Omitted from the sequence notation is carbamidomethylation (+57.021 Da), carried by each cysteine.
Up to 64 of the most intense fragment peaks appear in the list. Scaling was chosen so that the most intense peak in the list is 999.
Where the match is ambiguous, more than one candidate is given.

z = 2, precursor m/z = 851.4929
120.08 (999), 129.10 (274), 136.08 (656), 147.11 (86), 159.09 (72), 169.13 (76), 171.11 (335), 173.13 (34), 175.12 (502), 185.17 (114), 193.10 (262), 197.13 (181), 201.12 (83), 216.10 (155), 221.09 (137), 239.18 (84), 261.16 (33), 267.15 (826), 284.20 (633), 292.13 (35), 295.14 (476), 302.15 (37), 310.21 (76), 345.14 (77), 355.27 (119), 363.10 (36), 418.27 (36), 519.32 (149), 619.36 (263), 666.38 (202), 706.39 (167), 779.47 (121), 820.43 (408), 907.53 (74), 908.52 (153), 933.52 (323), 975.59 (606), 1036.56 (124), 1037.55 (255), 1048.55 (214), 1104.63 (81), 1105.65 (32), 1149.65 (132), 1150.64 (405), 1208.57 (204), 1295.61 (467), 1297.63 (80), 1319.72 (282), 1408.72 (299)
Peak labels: y1 at 147.11; y4 at 418.27; y5 at 519.32; y6 at 666.38; y7 at 779.47; y9 at 975.59; y10 at 1104.63; y12 at 1319.72; b2 at 171.11; b3 at 284.20; y1-H2O at 129.10; internal PVL at 310.21; internal SQE at 345.14; imm. F at 120.08
Call: IGLVSQEPVLFTASIK (99%)
PTMs: none
Molecular formula: C79H132N18O23
Monoisotopic mass: 1700.9713 Da
Precursor error: -0.0 ppm
Backbone bonds with an ion: 10 of 15
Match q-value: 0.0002
Precursor neutral mass: 1700.971 Da
Residues the ladder does not order: I1-G2, S5-Q6, P8-V9, A13-I15
Likely co-fragmented peptide: FFLSCDINSPVTFR/2 at m/z 851.92, with y1 at 175.12; b2 at 295.14; y5 at 619.36; y6 at 706.39; y7 at 820.43; y8 at 933.52; y9 at 1048.55; y10 at 1208.57; y11 at 1295.61

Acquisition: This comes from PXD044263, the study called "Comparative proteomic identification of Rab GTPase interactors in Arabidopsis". The sample under study is from Arabidopsis thaliana. Protease used: trypsin. The peptides were measured on Q Exactive.